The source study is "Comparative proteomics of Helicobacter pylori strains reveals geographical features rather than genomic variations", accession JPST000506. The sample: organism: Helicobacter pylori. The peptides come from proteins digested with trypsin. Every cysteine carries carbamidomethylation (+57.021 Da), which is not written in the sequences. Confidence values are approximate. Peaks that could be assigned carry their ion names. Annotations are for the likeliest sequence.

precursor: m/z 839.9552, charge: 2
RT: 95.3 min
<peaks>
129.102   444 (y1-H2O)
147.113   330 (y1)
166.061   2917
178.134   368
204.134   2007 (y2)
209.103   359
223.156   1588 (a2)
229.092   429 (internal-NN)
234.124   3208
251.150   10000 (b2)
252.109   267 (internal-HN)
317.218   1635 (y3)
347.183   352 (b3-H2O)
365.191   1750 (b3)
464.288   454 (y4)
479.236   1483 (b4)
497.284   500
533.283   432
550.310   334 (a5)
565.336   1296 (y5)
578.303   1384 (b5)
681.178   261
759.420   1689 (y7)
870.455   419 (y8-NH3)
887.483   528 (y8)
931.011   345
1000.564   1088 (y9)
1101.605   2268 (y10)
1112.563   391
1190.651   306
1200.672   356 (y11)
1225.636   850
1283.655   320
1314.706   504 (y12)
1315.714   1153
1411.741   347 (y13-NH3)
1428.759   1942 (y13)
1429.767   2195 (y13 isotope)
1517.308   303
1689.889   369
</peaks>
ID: LHNNVTLQGHTFIGK
Confidence: near certain
Molecular formula: C75H119N23O21
Theoretical neutral mass: 1677.8951 Da
Precursor error: +0.5 ppm
Cleavages seen: 12 of 14
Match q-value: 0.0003
Source protein: Acyl-[acyl-carrier-protein]--UDP-N-acetylglucosamine O-acyltransferase (lpxA, Q9ZJL7)
Organism: Helicobacter pylori
Neutral mass: 1677.896 Da
Order taken from the database: L1-H2, G9-H10